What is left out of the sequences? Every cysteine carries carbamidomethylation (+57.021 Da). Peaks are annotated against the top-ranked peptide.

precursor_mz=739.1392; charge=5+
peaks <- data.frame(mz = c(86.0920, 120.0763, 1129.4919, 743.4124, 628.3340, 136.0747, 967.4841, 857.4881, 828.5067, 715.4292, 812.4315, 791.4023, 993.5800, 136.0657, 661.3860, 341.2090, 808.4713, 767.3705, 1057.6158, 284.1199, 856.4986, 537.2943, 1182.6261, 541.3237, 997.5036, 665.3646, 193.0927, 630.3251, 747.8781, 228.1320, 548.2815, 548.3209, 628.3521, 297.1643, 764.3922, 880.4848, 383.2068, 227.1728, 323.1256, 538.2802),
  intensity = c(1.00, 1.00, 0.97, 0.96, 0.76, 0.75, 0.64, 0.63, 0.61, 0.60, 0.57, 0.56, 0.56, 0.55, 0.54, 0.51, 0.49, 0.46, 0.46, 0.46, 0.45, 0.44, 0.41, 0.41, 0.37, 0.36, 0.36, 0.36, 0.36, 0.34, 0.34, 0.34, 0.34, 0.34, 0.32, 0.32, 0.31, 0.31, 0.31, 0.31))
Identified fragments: 136.0747: Imm-Y, 227.1728: b2, 537.2943: y4, 541.3237: b5, 665.3646: y5, 812.4315: y6, 880.4848: b8, 993.5800: b9, 997.5036: y8
Possible identities:
#1 LLNLSPQNLVDCVSENDGCGGGYMTNAFQYVQK | 90%
PTMs: only the fixed ones | Chemical formula: C157H243N43O54S3 | Precursor error: -4.2 ppm | Explained intensity: 20% | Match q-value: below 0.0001 | Organism: Homo sapiens | Neutral mass: 3690.660 Da | Stretches of unproven order: N3-S5, P6-N8, V10-T25, N26-A27, Y30-K33

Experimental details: Taxonomy: Homo sapiens. Deep one-shot shotgun proteome profiling of an adult human dermal fibroblast cell line using a two-meter monolithic silica C18 capillary column without prefractionation. Triplicate measurements were merged to build a customised protein database for a project on iPS cells. Peptides were produced with trypsin as the protease. Acquisition was done on TripleTOF 5600.